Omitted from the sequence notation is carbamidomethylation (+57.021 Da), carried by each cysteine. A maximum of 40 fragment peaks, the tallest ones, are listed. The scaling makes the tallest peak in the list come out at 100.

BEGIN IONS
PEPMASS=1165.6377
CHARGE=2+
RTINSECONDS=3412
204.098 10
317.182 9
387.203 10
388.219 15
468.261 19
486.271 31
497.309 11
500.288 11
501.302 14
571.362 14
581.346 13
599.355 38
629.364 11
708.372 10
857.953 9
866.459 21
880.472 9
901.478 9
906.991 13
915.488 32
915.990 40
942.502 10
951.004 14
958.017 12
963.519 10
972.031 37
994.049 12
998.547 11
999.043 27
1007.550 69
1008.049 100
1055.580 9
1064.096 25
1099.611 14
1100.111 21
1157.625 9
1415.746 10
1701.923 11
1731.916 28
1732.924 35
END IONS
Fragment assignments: y2 +AN 204.098, y3 +I 317.182, y4 +A 388.219, y5 +L 501.302, y7 +GA 629.364, y17 1731.916, y17++ 866.459, b4 486.271, b5 +I 599.355, b15 1701.923, b17++ +GA 915.488, b18++ +L 972.031, b19++ +A 1007.550, b20++ +I 1064.096, b21++ +A 1099.611, y17-NH3++ 857.953, b4-H2O 468.261, b5-H2O 581.346, b18-NH3++ 963.519, b19-H2O++ 998.547, b19-NH3++ 999.043, b20-NH3++ 1055.580, a5 571.362, internal LSW 387.203, internal LSWI 500.288, b17++ 13C 915.990, b19++ 13C 1008.049, b21++ 13C 1100.111, y17 13C 1732.924
Matches:
- VLSWIPSNNHQLQLAGALAIAN | fairly confident
Mods: none; Elemental formula: C105H168N30O30; Calculated monoisotopic mass: 2329.2543 Da; Intensity explained: 85%

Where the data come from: The material is from Homo sapiens. Fragmentation | HCD.